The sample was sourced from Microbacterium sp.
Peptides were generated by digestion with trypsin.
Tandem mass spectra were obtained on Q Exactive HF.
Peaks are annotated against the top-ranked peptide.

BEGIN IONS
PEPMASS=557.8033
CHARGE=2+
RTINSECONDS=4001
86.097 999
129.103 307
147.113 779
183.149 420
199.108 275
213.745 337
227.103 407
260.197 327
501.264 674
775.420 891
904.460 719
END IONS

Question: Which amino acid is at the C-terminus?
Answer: Lysine [K].

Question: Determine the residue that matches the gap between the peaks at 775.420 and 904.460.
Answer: The interval measures 129.040 and matches glutamate (E), residue mass 129.043.

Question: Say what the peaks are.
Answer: 147.11 (y1), 260.20 (y2), 775.42 (y7), 904.46 (y8), 501.26 (y9^2+), 129.10 (y1-H2O), 183.15 (a2), 199.11 (int. PE-CO), 227.10 (int. PE), 86.10 (imm L/I)

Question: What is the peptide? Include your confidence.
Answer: LPEGLTDELK
Certainty: 0.99
Not ruled out: none

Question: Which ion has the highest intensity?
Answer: At m/z 86.097 the ion is imm L/I, which denotes the immonium ion of leucine or isoleucine.

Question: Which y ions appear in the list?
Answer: y1, y2, y7, y8 and y9.

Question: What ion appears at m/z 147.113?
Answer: Peak m/z 147.113 -> y1: the last residue (K), charge 1+.

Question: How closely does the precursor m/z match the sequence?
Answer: The calculated m/z comes out at 557.8032, for an error of +0.3 ppm.